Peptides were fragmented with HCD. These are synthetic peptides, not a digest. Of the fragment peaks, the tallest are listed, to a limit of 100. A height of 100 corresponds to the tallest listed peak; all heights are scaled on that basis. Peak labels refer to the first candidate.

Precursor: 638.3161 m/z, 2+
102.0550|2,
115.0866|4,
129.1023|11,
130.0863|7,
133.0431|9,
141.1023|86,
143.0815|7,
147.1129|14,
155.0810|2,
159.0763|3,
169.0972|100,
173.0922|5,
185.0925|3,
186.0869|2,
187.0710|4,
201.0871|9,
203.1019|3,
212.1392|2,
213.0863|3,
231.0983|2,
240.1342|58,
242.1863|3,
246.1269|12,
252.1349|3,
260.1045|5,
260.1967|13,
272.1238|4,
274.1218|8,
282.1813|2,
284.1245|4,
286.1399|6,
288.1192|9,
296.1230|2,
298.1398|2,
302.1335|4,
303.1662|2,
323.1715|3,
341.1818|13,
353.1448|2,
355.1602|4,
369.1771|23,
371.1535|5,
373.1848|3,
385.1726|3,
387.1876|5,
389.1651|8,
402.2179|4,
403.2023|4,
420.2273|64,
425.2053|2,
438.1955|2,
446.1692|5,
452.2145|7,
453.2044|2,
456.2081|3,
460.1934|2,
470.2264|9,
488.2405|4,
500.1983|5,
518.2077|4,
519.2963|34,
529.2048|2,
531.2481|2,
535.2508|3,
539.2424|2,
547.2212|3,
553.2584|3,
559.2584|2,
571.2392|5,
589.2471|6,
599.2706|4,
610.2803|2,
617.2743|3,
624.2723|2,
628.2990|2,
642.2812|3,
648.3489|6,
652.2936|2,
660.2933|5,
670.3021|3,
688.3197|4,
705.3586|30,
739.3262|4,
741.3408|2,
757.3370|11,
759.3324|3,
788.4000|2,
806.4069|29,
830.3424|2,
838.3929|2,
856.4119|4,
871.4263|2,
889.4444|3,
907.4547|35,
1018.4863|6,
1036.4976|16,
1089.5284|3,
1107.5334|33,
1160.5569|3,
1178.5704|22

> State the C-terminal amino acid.
Lysine, written K.

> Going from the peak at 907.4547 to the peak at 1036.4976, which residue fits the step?
The gap is 129.0429, which matches glutamate (E), residue mass 129.0426.

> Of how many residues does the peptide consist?
12 residues in total.

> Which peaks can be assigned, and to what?
immonium E	102.06
int. AA-CO	115.09
y1-H2O	129.10
y1-NH3	130.09
immonium C(cam)	133.04
a2	141.10
int. AA	143.08
y1	147.11
int. TG	159.08
b2	169.10
int. AE-CO	173.09
int. TT-H2O	185.09
int. GE	187.07
int. AE	201.09
int. TT	203.10
a3	212.14
int. ET-H2O	213.09
int. ET	231.10
b3	240.13
y2-H2O	242.19
int. C(cam)L-CO	246.13
int. VC(cam)	260.10
y2	260.20
int. AAE	272.12
int. C(cam)L	274.12
int. AET-H2O	284.12
int. GEV	286.14
int. TGE	288.12
int. AET	302.13
a4	341.18
b4	369.18
int. TGEV	387.19
int. ETTG	389.17
y3-H2O	402.22
y3-NH3	403.20
y3	420.23
int. GEVC(cam)	446.17
b5-H2O	452.21
b5	470.23
y4	519.30
b6-H2O	553.26
b7-H2O	610.28
b7	628.30
y6	705.36
b8-H2O	739.33
b8	757.34
y7-H2O	788.40
y7	806.41
b9-H2O	838.39
b9	856.41
y8-H2O	889.44
y8	907.45
y9-H2O	1018.49
y9	1036.50
y10-H2O	1089.53
y10	1107.53
y11-H2O	1160.56
y11	1178.57

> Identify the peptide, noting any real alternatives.
PAAETTGEVC(cam)LK
Assignment confidence: 99%

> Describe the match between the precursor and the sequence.
Using the theoretical m/z of 638.3161, one obtains an error of 0.0 ppm.

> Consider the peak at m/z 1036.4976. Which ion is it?
The ion y9 accounts for m/z 1036.4976: the last 9 residues (ETTGEVCLK), charge 1+.

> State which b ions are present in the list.
b2, b3, b4, b5, b7, b8 and b9.

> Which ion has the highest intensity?
Ion b2 is the peak at m/z 169.0972: the first 2 residues (PA), charge 1+.